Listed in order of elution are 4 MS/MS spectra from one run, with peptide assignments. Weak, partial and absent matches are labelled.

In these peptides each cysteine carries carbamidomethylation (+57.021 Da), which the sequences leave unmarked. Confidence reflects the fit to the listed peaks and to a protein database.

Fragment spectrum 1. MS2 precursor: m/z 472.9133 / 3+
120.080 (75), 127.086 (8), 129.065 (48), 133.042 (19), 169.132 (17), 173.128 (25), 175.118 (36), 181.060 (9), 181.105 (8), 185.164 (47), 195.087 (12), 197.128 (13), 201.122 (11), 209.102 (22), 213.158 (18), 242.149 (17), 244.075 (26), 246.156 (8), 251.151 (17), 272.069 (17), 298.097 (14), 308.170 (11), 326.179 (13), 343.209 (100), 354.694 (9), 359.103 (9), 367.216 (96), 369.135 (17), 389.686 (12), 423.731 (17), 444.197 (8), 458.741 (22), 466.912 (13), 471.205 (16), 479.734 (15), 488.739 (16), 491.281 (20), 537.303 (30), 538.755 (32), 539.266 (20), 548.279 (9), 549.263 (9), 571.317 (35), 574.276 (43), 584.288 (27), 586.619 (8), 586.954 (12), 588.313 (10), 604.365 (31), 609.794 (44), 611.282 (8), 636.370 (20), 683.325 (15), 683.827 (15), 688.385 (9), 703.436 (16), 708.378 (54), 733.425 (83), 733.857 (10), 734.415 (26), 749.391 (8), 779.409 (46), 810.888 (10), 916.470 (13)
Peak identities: y8 = 916.470, y8^2 = 458.741, b2 +QI = 242.149, parent-18^3 = 466.912, C(cam) immonium = 133.042
ID: QICVVM(ox)LESPPK
Reliability: 35%

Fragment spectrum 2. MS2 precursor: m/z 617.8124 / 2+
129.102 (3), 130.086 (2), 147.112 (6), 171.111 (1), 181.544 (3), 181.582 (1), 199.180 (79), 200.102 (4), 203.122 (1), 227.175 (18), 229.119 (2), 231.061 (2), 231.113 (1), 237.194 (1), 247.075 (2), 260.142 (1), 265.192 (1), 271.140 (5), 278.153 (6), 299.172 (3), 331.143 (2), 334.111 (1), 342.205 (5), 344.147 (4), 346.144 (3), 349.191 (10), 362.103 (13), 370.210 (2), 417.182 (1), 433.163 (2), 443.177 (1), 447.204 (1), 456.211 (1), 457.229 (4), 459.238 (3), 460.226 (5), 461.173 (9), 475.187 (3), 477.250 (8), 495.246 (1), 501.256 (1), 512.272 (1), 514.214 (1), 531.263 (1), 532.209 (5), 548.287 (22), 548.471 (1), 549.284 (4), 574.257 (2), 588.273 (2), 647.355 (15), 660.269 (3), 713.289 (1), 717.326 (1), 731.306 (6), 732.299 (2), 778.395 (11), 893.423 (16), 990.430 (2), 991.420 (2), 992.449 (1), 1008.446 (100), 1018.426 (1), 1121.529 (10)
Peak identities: y1 +K = 147.112, y2 +M = 278.153, y3 +A = 349.191, y4 +Q = 477.250, y5 +A = 548.287, y6 +V = 647.355, y7 +M = 778.395, y8 +D = 893.423, y9 +D = 1008.446, y10 +I = 1121.529, b2 +LI = 227.175, b3 +D = 342.205, b4 +D = 457.229, b5 +M = 588.273, y1-18 = 129.102, y1-17 = 130.086, y2-18 = 260.142, y4-18 = 459.238, y4-17 = 460.226, y5-17 = 531.263, y9-18 = 990.430, y9-17 = 991.420, a2 = 199.180, internal VA = 171.111, internal AQ = 200.102, internal ID = 229.119, internal DD = 231.061, internal DM = 247.075, internal AQA = 271.140, internal VAQ = 299.172, internal QAM = 331.143, internal IDD = 344.147, internal DMV = 346.144, internal DDM = 362.103, internal VAQA = 370.210, internal DMVA = 417.182, internal DDMV = 461.173, internal IDDM = 475.187
ID: LIDDMVAQAMK
Reliability: 99%
Modified residues: none; Theoretical neutral mass: 1233.6097 Da; Intensity explained: 89%; Organism: Homo sapiens

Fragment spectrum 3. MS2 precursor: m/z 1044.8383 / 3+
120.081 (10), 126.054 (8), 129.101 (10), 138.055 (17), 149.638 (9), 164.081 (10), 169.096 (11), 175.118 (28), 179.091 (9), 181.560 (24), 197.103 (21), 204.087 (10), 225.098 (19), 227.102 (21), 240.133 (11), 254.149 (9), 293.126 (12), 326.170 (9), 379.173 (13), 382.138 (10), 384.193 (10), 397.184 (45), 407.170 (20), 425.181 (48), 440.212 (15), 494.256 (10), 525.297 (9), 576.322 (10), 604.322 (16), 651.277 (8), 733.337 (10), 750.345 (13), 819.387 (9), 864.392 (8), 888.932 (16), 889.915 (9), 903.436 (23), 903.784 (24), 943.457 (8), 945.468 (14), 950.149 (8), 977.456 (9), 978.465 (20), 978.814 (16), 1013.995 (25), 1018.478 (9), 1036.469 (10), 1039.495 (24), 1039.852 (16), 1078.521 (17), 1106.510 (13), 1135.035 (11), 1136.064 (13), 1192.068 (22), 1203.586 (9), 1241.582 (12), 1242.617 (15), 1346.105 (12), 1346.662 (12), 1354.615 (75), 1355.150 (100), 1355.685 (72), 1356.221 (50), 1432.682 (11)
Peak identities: y1 +R = 175.118, y5 = 604.322, y15^2 = 888.932, y16^2 +L = 945.468, y17^2 +H = 1013.995, y18^2 +E = 1078.521, y20^2 +NI = 1192.068, b4 = 425.181, b6 +PE = 651.277, b7 +V = 750.345, b8 +N = 864.392, b9 +I = 977.456, b10 +E = 1106.510, b20^2 = 1136.064, b4-18 = 407.170, b4-18^2 = 204.087, a4 = 397.184, internal PEV = 326.170, internal PEVN = 440.212
ID: AESHPEVNIEHLGQVVQCSREEGLVCR
Reliability: 90%
Modified residues: only the fixed ones; Theoretical neutral mass: 3131.4877 Da; Intensity explained: 30%; Organism: Homo sapiens

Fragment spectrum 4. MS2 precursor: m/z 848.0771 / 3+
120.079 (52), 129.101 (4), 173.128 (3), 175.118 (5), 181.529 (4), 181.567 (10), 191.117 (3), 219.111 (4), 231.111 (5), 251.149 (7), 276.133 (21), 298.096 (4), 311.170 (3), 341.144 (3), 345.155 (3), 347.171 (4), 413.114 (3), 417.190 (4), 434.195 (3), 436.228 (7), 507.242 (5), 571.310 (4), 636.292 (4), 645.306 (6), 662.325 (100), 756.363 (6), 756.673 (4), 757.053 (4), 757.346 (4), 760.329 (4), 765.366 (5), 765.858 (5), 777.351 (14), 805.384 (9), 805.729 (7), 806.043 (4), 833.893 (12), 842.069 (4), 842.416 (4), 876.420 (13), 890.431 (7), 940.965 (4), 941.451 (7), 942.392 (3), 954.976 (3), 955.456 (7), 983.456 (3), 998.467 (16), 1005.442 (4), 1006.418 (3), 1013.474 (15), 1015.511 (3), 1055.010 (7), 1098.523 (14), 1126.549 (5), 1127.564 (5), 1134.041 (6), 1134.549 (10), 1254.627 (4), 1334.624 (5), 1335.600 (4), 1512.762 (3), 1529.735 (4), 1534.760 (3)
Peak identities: y1 +R = 175.118, y3 +NF = 436.228, y5 +PE = 662.325, y6 +D = 777.351, y7 +V = 876.420, y8 +H = 1013.474, y8^2 = 507.242, y9 +L = 1126.549, y14^2 = 890.431, y16^2 +SE = 998.467, y17^2 +L = 1055.010, y18^2 +S = 1098.523, y19^2 +A = 1134.041, y20^3 +F = 805.384, b3 +GAF = 276.133, b4 +A = 347.171, b14 = 1529.735, b14^2 = 765.366, b15^2 +H = 833.893, y6-17 = 760.329, b14-18^2 = 756.363, parent-18^3 = 842.069, internal AF-28 = 191.117, internal AF = 219.111, internal LH = 251.149, internal HC = 298.096, internal PEN = 341.144, F immonium = 120.079, y19^2 iso1 = 1134.549
ID: GAFASLSELHCDKLHVDPENFR
Reliability: 99%
Modified residues: only the fixed ones; Theoretical neutral mass: 2541.2071 Da; Intensity explained: 71%; Organism: Bos taurus

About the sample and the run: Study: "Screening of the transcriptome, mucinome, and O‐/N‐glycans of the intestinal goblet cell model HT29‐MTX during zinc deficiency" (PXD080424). The sample originates from Homo sapiens. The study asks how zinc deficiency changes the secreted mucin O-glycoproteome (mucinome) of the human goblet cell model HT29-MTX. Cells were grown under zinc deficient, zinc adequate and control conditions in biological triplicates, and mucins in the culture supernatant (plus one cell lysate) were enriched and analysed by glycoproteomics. Lysate or supernatant filtered and concentrated; mucins enriched with StcE(E447D) beads, eluted in SDC, reduced and alkylated, digested with mucinase SmE then trypsin, desalted on Strata-X SPE; label-free LC-MS/MS on an Orbitrap Eclipse. Proteins were digested with trypsin. Instrument = Orbitrap Eclipse; fragmentation = HCD.